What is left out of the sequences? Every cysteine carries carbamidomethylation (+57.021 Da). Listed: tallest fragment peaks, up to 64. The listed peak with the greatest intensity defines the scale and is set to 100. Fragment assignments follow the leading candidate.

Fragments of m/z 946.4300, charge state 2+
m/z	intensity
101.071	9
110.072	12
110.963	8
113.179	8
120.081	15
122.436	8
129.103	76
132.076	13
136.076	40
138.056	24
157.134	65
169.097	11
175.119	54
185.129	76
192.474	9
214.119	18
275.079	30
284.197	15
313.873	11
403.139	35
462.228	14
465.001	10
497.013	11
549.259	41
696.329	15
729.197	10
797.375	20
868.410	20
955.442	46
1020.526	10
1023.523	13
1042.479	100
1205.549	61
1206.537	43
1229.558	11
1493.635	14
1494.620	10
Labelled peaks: 101.071 is Q immonium, 120.081 is F immonium, 136.076 is Y immonium, 157.134 is a2, 175.119 is y1, 185.129 is b2, 284.197 is b3, 462.228 is y4, 549.259 is y5, 696.329 is y6, 797.375 is y7, 868.410 is y8, 955.442 is y9, 1042.479 is y10, 1205.549 is y11, 1493.635 is y13
Sequence: ALVN(deam)CQYSSATFSTGER, 0.90; alternatively ALVNCQ(deam)YSSATFSTGER, 0.05
Positional isomers that this scan does not fully resolve.
Modified residues: deamidation on N4; Molecular formula: C79H122N22O30S; Precursor error: +1.9 ppm; Share of listed intensity explained: 61%; Cleavages seen: 12 of 16; From protein: Exosome complex component RRP41 (EXOSC4, Q9NPD3); Organism: Homo sapiens; Precursor neutral mass: 1890.845 Da; Stretches of unproven order: A1-L2, C5-Q6, T14-E16

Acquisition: The sample was prepared from Homo sapiens. Experimental condition: material: primary fibroblasts; treatment: interleukin 1-beta; extract: cytoplasmic fraction; method: Q Exactive, data-dependent, label-free. Peptides were generated by digestion with trypsin. Note that fragmentation was by HCD.